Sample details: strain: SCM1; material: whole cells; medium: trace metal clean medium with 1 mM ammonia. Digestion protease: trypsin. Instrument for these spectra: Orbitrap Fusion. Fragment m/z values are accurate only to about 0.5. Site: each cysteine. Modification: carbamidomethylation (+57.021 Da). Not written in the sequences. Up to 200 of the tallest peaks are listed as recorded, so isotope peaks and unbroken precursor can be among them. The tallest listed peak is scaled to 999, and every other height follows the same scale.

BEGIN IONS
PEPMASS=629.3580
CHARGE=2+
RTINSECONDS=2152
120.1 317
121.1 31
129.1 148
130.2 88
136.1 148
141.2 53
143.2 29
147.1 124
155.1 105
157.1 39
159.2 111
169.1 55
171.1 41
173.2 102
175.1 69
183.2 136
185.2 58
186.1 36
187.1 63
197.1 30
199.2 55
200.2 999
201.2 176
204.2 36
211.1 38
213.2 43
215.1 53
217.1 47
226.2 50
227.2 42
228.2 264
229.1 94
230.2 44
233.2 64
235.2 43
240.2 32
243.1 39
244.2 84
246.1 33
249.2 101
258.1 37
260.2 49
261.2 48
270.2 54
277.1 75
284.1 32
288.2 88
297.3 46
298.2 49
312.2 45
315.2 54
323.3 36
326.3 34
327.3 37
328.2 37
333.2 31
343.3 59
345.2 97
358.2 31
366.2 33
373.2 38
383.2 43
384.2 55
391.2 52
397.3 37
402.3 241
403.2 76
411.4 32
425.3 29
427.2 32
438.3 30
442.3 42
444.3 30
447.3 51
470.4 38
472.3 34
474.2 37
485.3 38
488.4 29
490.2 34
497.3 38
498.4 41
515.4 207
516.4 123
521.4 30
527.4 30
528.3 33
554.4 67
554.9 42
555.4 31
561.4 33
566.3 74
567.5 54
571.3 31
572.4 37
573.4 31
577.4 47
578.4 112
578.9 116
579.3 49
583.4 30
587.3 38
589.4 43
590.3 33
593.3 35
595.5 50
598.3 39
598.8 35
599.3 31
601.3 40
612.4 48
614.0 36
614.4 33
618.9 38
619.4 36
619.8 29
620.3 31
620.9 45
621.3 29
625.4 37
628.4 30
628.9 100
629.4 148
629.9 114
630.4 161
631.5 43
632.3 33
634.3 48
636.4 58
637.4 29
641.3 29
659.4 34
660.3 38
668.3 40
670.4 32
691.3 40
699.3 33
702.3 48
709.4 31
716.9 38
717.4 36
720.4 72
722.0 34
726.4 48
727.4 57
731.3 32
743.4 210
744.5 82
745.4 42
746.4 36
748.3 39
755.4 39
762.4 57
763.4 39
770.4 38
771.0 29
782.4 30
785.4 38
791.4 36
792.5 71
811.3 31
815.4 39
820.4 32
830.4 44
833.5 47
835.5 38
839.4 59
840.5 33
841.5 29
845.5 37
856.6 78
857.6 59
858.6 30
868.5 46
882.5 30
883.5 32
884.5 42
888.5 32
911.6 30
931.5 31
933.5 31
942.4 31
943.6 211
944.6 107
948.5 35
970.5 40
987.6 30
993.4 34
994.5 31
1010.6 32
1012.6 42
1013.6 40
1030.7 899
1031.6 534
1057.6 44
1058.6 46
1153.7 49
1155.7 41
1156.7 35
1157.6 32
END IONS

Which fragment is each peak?
y1 (147.1); y3 (345.2); y9 (943.6); y10 (1030.7); b2 (228.2); b3 (315.2); b10 (1010.6); y1-H2O (129.1); y6-H2O (612.4); y10-H2O (1012.6); b2-NH3 (211.1); b3-NH3 (298.2); a2 (200.2); b4 or y4 (402.3); y5 or b5 (515.4); y7 or b7 (743.4); y9 M+1 (944.6); y10 M+1 (1031.6)

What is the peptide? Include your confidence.
NISSLLDIGPTK
Probability correct: 0.98
Competing matches: n/a